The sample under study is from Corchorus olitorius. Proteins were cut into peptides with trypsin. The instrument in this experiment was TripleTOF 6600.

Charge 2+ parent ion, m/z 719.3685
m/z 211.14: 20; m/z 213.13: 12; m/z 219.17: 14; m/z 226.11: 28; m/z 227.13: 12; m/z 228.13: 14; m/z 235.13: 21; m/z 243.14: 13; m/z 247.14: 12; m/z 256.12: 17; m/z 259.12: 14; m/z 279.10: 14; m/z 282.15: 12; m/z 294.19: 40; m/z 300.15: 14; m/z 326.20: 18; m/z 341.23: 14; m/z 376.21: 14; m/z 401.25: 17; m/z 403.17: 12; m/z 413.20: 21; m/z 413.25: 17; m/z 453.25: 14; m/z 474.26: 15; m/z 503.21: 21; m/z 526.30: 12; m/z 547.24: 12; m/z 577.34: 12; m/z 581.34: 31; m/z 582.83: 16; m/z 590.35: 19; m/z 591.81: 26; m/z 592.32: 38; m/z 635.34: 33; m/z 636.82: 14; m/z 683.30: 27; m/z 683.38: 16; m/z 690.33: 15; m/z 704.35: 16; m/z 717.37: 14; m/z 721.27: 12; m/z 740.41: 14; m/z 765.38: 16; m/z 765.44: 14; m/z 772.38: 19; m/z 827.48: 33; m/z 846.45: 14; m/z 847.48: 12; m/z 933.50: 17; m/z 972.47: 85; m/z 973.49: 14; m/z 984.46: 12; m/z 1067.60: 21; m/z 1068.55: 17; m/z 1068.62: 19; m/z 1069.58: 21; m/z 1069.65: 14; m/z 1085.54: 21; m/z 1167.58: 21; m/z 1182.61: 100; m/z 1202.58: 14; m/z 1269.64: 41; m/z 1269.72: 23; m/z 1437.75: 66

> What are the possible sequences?
APSPLDFETSVFK (99%)

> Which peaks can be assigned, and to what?
* 294.19 = y2 +FK
* 581.34 = y5 +TSV
* 972.47 = y8 +DFE
* 1085.54 = y9 +L
* 1182.61 = y10 +P
* 591.81 = y10(2+)
* 1269.64 = y11 +S
* 635.34 = y11(2+)
* 256.12 = b3 +APS
* 1068.55 = y9-NH3
* 228.13 = a3
* 1437.75 = precursor
* 282.15 = internal PSP
* 413.20 = internal SPLD
* 592.32 = y10(2+) isotope
* 973.49 = y8 isotope

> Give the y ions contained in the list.
y2, y5, y8, y9, y10 and y11.

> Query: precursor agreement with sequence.
Error +2.6 ppm vs. calculated m/z 719.3666.

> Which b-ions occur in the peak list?
b3.

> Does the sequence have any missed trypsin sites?
It has none.